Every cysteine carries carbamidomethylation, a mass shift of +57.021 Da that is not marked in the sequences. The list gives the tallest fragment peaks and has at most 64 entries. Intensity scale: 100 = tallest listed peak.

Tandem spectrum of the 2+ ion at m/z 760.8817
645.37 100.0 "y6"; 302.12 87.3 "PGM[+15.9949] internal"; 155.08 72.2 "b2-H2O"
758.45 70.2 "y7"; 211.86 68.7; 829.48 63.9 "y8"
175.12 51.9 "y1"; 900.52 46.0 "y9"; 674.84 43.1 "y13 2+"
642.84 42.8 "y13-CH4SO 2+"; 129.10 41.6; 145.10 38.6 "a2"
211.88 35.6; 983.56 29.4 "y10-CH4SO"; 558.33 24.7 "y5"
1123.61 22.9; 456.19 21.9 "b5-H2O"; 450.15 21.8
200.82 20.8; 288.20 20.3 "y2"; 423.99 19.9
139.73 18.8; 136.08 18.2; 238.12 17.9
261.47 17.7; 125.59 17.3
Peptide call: TAPGM[+15.9949]M[+15.9949]AALSAAQLR, almost certain
PTMs: oxidation on M5 and oxidation on M6
Formula: C62H109N19O21S2
Error: +0.1 ppm
Share of listed intensity explained: 69%
Bonds covered: 8 of 14
Protein: ParB/RepB/Spo0J family partition protein (parB, Q7WWW7)
Location: 34-48
Organism: Cupriavidus necator
Neutral mass: 1519.749 Da

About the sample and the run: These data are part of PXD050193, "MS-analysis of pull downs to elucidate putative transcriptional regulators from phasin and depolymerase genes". Sampled organism(s): Cupriavidus necator H16. Conditions of this sample: strain: Re2058/pCB113 (derived from H16); material: promoter pull-down eluate from crude protein extract; medium: mineral salts medium with canola oil and urea; treatment: promoter DNA pull-down. Proteins were cut into peptides with trypsin. Which instrument? Q Exactive HF. Fragment peaks have been charge-reduced to 1+ wherever their charge could be determined.